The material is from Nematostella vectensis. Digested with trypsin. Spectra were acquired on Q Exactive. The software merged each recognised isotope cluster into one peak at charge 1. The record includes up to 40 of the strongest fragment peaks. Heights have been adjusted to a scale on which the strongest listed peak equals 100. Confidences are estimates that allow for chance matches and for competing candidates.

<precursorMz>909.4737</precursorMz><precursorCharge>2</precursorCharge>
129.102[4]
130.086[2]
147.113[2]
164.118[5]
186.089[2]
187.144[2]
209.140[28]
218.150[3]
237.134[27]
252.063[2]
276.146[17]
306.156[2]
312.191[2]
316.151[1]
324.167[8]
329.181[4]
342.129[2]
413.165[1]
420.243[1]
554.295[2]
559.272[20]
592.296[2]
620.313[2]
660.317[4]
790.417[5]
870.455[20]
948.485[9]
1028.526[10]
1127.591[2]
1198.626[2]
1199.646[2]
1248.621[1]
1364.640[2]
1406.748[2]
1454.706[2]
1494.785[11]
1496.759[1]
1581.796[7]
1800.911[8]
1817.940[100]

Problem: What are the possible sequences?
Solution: {"HVSPAGAAVGTPLTPDEAK": 0.99}

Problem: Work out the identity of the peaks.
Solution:
y(1) 147.113
y(2) 218.150
y(5) 559.272
y(6) 660.317
y(8) 870.455
y(10) 1028.526
y(11) 1127.591
y(12) 1198.626
y(16) 1494.785
y(17) 1581.796
b(2) 237.134
b(3) 324.167
b(7) 620.313
b(9) 790.417
b(11) 948.485
y(1)-H2O 129.102
y(1)-NH3 130.086
y(3)-H2O 329.181
b(3)-H2O 306.156
a(2) 209.140
prec 1817.940
int TPL 312.191
int PDE 342.129
int PDEA 413.165

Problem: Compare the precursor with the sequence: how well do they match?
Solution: m/z calculated: 909.4732. Resulting error: +0.5 ppm.

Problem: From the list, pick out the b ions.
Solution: b2, b3, b7, b9 and b11.

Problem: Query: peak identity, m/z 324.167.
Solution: m/z 324.167 is due to b(3), that is, the first 3 residues (HVS), charge 1+.